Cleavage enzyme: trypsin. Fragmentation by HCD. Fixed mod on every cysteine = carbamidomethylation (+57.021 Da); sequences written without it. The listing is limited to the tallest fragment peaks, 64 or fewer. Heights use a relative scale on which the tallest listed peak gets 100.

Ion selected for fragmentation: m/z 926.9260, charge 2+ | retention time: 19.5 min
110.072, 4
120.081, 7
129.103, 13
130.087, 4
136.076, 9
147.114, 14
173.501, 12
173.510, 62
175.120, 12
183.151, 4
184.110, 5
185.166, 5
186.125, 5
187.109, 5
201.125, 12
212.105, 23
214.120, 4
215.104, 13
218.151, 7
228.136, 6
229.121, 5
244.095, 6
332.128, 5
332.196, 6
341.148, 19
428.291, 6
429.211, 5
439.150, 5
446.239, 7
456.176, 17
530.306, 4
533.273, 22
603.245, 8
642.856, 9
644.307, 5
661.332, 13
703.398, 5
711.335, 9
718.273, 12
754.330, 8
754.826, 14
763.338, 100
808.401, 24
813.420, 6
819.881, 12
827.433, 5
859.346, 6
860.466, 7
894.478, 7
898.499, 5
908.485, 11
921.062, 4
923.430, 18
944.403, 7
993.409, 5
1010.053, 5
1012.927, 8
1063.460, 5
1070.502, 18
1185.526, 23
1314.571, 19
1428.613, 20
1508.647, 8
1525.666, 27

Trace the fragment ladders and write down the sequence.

In neutral form, the 2+ precursor at m/z 926.9260 has a mass of 1851.837 Da.

We read the y series from the C-terminus, starting from water plus a proton (19.018):
y1 147.114: +128.096 = K
y2 218.151: +71.037 = A
y3 332.196: +114.045 = N
y4 446.239: +114.043 = N
y5 533.273: +87.034 = S
y6 661.332: +128.059 = Q
y7 808.401: +147.069 = F
y8 923.430: +115.029 = D
y9 1070.502: +147.072 = F
y10 1185.526: +115.024 = D
y11 1314.571: +129.045 = E
y12 1428.613: +114.042 = N
y13 1525.666: +97.053 = P
Subtract the last y ion from the whole peptide (MH+): 327.18 = an unread stretch

These singly charged ions give only part of the sequence: [327.18 Da]PNEDFDFQSNNAK.

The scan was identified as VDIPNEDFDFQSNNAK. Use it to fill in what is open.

Gap 327.18 -> VDI (327.179)
Whole peptide: calculated 1851.828 Da, measured 1851.837.

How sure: firm
Annotation:
147.114  y1
218.151  y2
332.196  y3
446.239  y4
533.273  y5
661.332  y6
808.401  y7
923.430  y8
1070.502  y9
1185.526  y10
1314.571  y11
1428.613  y12
1525.666  y13
763.338  y13 2+
819.881  y14 2+
215.104  b2
129.103  y1-H2O
130.087  y1-NH3
201.125  y2-NH3
429.211  y4-NH3
644.307  y6-NH3
1508.647  y13-NH3
754.330  y13-H2O 2+
754.826  y13-NH3 2+
187.109  a2
184.110  int PN-CO
212.105  int PN
229.121  int DI
244.095  int NE
341.148  int PNE
456.176  int PNED
603.245  int PNEDF
718.273  int PNEDFD
120.081  imm F